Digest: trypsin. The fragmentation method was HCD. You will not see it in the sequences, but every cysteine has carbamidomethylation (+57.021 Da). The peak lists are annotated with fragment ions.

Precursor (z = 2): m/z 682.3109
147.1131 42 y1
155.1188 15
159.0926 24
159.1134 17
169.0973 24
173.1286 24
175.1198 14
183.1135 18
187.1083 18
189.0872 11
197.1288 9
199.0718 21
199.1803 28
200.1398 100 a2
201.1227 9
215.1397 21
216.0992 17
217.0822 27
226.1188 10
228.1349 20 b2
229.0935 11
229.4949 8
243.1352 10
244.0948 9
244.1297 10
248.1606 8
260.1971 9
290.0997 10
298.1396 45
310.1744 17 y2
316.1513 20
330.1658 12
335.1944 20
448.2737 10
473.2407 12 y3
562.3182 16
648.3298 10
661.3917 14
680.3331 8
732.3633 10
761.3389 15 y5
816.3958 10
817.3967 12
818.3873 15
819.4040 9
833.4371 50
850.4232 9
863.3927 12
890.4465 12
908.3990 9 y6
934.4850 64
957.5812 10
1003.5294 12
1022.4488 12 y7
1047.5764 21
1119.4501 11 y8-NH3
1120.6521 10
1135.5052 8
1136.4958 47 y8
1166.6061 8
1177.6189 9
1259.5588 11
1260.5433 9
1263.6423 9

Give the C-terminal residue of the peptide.
K, that is, lysine.

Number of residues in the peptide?
Residue count: 10.

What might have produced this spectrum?
NINNFCQYYK - 0.99
Further peaks fit a co-eluting peptide: VSELTGDVNLSTK (2+, m/z 681.86): 187.1083 [b2] | 248.1606 [y2] | 316.1513 [b3] | 335.1944 [y3] | 562.3182 [y5] | 661.3917 [y6] | 833.4371 [y8] | 934.4850 [y9] | 1047.5764 [y10] | 1263.6423 [y12]